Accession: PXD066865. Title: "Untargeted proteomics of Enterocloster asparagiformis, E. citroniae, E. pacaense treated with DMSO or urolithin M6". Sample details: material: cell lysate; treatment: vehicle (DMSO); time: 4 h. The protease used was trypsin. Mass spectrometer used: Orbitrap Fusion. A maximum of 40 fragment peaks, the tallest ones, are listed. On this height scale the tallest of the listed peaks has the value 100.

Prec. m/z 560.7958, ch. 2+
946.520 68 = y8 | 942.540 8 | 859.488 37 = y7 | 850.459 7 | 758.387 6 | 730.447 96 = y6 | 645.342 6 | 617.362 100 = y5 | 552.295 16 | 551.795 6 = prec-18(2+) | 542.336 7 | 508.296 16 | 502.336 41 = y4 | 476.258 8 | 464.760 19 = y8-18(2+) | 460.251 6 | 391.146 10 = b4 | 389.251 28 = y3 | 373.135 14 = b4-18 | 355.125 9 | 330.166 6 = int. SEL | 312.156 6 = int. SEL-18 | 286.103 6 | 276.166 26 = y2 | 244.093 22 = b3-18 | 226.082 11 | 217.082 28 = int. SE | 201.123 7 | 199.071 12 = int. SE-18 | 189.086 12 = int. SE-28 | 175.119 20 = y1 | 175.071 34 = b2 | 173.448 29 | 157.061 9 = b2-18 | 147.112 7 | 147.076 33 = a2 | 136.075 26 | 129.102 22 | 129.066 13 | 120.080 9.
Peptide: SSSELDLITR, secure
Modifications: none
Elemental formula: C46H81N13O19
Calculated monoisotopic mass: 1119.5772 Da
Explained intensity: 74%
Bond coverage: 8 of 9
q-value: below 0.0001
Observed mass: 1119.577 Da